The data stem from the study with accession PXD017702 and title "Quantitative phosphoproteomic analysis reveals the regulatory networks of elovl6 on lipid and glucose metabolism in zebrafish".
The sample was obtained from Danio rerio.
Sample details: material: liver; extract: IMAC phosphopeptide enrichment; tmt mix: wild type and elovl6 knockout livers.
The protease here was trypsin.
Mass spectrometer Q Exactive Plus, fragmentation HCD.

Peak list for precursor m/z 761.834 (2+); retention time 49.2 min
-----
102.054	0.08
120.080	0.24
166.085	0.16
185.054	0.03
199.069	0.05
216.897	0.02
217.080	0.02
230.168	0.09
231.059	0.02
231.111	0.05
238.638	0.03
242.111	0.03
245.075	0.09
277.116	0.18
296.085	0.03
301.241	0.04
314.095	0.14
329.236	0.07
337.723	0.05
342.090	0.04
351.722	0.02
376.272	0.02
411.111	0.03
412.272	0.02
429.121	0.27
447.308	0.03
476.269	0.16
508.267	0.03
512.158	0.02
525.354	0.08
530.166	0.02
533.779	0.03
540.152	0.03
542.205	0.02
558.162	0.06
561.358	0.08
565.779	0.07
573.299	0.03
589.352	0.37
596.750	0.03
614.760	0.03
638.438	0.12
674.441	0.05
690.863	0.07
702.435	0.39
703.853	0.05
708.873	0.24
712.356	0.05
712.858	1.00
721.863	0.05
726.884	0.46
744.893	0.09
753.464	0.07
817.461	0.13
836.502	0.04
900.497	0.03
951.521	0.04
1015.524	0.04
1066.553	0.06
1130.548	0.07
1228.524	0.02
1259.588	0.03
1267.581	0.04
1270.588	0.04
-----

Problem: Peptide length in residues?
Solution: The peptide is 10 residues long.

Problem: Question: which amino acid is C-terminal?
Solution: Phenylalanine [F].

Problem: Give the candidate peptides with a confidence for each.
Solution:
* (tmt)-VM(ox)LIDT(ph)DDEF, 99%

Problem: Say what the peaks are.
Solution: 102.054 imm. E; 120.080 imm. F; 166.085 y1; 217.080 int(DE-CO); 230.168 intact tag; 231.059 int(DD); 245.075 int(DE); 277.116 y2-H2O; 301.241 a1; 329.236 b1; 412.272 b2-CH4SO; 476.269 b2; 525.354 b3-CH4SO; 561.358 a3; 589.352 b3; 638.438 b4-CH4SO; 674.441 a4; 702.435 b4; 753.464 b5-CH4SO; 817.461 b5; 900.497 b6-H3PO4; 1015.524 b7-H3PO4; 1130.548 b8-H3PO4; 1228.524 b8; 1259.588 b9-H3PO4

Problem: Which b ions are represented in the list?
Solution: b1, b2, b3, b4, b5 and b8.

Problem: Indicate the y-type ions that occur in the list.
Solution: y1.

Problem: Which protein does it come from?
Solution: Transmembrane protein 184A (tmem184a, Q6PFI3), residues 411 to 420.